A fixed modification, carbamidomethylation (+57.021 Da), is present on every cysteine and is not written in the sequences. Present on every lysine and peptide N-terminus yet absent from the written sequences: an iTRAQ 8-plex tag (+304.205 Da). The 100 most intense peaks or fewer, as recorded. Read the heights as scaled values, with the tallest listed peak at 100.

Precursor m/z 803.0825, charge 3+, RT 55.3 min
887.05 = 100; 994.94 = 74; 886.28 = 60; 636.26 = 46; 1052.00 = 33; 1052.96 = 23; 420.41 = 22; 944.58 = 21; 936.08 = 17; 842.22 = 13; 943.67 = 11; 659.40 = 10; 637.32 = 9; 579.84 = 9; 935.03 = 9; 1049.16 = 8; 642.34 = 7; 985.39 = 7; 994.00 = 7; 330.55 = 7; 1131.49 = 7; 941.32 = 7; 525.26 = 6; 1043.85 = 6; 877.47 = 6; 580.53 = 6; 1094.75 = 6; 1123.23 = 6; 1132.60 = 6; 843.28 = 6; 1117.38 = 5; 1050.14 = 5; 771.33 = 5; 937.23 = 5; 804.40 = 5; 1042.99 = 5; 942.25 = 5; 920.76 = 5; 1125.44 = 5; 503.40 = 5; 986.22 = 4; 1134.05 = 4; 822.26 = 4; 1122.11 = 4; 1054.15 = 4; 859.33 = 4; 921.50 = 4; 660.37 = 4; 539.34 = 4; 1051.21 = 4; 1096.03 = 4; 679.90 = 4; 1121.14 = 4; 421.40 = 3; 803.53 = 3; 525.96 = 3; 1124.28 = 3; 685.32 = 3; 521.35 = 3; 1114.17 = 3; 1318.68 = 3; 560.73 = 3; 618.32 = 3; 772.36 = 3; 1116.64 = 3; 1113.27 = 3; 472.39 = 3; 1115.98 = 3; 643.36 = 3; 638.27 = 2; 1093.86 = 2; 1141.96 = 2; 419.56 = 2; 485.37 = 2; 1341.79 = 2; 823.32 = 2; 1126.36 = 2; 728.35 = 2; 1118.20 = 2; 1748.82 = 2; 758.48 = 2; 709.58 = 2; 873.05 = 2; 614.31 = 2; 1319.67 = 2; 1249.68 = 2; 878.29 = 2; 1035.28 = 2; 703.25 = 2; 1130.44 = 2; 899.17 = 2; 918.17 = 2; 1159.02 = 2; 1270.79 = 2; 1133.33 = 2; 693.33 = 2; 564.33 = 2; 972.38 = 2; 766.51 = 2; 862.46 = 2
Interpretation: DTN[Deamidated]GENIAESLVAEGLASRR - 0.98
Mods: deamidation on N3
Calculated mass: 2406.2293 Da
Precursor error: -1.5 ppm
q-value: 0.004
From protein: Staphylococcal nuclease domain-containing protein 1 (Snd1, Q66X93)
Location: 116-135
Ion assignments:
| m/z | ion |
|---|---|
| 659.40 | y6 |
| 859.33 | y8 |
| 579.84 | y11(2+) |
| 679.90 | y13(2+) |
| 886.28 | y17(2+) |
| 943.67 | y18(2+) |
| 994.94 | y19(2+) |
| 420.41 | b1 |
| 521.35 | b2 |
| 636.26 | b3 |
| 693.33 | b4 |
| 822.26 | b5 |
| 1249.68 | b9 |
| 1748.82 | b14 |
| 642.34 | y6-17 |
| 771.33 | y7-17 |
| 842.22 | y8-17 |
| 935.03 | y18-18(2+) |
| 618.32 | b3-18 |
| 421.40 | b1+i |
| 637.32 | b3+i |
| 643.36 | y6-17+i |
| 660.37 | y6+i |
| 772.36 | y7-17+i |
| 823.32 | b5+i |
| 843.28 | y8-17+i |

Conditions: Sample source (organism): Rattus rattus. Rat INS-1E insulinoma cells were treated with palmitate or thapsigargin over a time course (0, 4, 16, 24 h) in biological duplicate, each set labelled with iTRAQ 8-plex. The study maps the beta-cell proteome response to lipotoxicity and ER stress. Recorded for this sample: material: INS-1E insulinoma cells; strain: INS-1E. The protein sample was treated with trypsin for digestion. Fragmentation: CID; instrument: LTQ Orbitrap Velos. Fragment m/z values are accurate only to about 0.5.